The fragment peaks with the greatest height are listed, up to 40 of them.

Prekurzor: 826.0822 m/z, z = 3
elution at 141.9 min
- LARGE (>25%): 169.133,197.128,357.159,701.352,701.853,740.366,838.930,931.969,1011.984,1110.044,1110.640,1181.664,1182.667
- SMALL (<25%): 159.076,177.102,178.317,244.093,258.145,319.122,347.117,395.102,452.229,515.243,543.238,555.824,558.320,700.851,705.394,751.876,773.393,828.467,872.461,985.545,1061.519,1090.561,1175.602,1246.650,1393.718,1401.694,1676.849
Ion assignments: 558.320 y5; 828.467 y7 +RN; 1090.561 y9 +FD; 1246.650 y11 +GV; 1393.718 y12 +F; 1676.849 y14 +PW; 838.930 y14²⁺; 931.969 y15²⁺ +W; 1011.984 y16²⁺ +C[Carbamidomethyl]; 1061.519 y17²⁺ +V; 1110.044 y18²⁺ +P; 740.366 y18³⁺; 159.076 b2 +TG; 258.145 b3 +V; 169.133 int VP-CO; 197.128 int VP; 319.122 int C[Carbamidomethyl]W-CO; 347.117 int C[Carbamidomethyl]W; 357.159 int PVC[Carbamidomethyl]; 543.238 int PVC[Carbamidomethyl]W
Peptide call: TGVPVC[Carbamidomethyl]WPWFGVFDRNPQSVK, 0.99
Calculated mass: 2475.2158 Da; Share of listed intensity explained: 62%; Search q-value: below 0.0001; Precursor neutral mass: 2475.225 Da; Order not shown by the fragments: T1-G2, P8-W9, G11-V12, F13-D14, R15-N16, P17-K21
Likely interfering peptide: ADGLYNNNC[Carbamidomethyl]SLAPVLVFLNDHK, charge 3, m/z 825.41; its peaks: 244.093 b3; 773.393 y6; 872.461 y7; 985.545 y8; 1181.664 y10

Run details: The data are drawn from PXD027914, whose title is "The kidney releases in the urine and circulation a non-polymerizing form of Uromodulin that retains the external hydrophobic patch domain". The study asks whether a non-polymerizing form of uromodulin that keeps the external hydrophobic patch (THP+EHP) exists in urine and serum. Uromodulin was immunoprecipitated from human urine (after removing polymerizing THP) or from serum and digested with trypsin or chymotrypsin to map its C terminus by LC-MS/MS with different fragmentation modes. The sample: organism: Homo sapiens; method: Orbitrap Fusion Lumos, trypsin digest, EThcD. Digestion was done with trypsin. The fragmentation method was HCD.